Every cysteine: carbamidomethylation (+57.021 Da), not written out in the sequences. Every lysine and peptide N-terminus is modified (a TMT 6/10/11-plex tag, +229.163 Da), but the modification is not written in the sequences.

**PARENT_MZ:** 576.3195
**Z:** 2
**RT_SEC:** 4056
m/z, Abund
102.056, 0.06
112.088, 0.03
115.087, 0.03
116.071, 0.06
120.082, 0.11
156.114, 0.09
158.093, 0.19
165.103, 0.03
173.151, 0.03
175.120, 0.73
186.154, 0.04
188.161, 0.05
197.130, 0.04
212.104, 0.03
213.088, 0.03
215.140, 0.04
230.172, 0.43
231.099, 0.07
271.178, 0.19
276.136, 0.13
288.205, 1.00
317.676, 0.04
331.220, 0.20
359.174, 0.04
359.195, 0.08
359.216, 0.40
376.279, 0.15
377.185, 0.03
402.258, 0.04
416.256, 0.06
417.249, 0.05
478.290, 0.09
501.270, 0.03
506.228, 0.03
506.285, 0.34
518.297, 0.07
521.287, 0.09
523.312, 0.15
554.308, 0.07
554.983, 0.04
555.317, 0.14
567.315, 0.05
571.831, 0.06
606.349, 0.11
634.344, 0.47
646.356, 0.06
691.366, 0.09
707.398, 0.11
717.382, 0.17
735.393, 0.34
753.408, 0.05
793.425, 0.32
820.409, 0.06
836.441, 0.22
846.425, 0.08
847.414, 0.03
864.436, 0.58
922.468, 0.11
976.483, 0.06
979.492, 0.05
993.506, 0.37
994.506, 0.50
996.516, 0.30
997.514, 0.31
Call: EFQTEIR [99%]
Mods: only the fixed ones
Calculated monoisotopic mass: 1150.6185 Da
Cleavages seen: 6 of 6
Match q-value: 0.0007
Source protein: Chaperone protein HtpG (htpG, Q24VT7)
Location: 8-14
Protein's organism: Desulfitobacterium hafniense
Explained peaks: y2 = 288.21; y1 = 175.12; b5 = 864.44; b3 = 634.34; whole tag = 230.17; b1 = 359.22; b4 = 735.39; b2 = 506.29; y6 = 793.43; a5 = 836.44; a1 = 331.22; y2-NH3 = 271.18; y1-NH3 = 158.09; b4-H2O = 717.38; int FQ = 276.14; a3 = 606.35; a4 = 707.40; immonium F = 120.08; a2 = 478.29; b5-H2O = 846.43; int TE = 231.10; y4 = 518.30; y5 = 646.36; immonium E = 102.06; precursor-H2O++ = 567.32; y3 = 417.25; int FQT-H2O = 359.17; b5-NH3 = 847.41; int FQT = 377.19; int FQTE = 506.23; immonium R-NH3 = 112.09; y4-NH3 = 501.27; int TE-H2O = 213.09

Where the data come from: Organism of origin: Desulfitobacterium hafniense DCB-2. The sample: strain: DCB-2; material: cells; extract: OFF-Gel peptide fraction; fraction: 02. For digestion, trypsin was used. Tandem mass spectra were obtained on Orbitrap Fusion Lumos by means of HCD fragmentation.